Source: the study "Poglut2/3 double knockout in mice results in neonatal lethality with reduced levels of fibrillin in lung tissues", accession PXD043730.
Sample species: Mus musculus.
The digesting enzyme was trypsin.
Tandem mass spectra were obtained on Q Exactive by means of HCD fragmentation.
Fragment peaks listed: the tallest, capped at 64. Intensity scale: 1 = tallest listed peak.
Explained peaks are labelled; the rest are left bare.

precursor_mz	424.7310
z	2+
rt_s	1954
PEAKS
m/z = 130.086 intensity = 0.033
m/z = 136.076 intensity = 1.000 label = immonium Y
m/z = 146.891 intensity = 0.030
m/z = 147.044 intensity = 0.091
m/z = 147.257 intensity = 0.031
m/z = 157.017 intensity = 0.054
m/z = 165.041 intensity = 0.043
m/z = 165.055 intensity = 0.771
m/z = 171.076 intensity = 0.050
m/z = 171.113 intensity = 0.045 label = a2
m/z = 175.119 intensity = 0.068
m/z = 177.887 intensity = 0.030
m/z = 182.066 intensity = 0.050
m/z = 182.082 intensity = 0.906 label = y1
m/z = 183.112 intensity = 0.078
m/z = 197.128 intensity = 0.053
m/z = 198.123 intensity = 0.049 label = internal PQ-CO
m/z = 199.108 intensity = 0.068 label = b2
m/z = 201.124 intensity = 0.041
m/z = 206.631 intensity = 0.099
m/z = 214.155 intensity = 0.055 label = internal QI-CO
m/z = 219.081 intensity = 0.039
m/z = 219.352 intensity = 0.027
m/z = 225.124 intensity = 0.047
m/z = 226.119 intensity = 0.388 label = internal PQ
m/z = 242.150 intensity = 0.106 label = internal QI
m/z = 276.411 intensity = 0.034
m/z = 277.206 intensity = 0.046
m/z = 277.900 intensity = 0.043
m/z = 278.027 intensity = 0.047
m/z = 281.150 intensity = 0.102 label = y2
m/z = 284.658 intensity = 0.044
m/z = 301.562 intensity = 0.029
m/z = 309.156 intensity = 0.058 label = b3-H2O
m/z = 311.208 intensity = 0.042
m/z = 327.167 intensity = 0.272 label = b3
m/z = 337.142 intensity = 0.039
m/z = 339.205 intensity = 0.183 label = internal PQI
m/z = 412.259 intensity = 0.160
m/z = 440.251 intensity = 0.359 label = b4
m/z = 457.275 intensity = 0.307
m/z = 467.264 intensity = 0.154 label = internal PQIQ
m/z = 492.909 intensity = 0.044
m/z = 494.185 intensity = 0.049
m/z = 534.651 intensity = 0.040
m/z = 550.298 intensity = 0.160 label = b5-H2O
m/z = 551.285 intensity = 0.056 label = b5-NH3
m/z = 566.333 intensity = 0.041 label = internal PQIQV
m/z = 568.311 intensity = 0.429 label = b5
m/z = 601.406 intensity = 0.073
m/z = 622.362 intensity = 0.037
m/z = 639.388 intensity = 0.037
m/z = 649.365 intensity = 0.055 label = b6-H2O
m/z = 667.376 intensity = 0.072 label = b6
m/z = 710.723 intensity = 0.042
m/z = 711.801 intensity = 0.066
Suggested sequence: TPQIQVY
Confidence: 95%
Formula: C39H61N9O12
Precursor mass error: +4.1 ppm
Share of listed intensity explained: 62%
From protein: Beta-2-microglobulin (B2m, P01887)
Protein positions: 24-30
Species: Mus musculus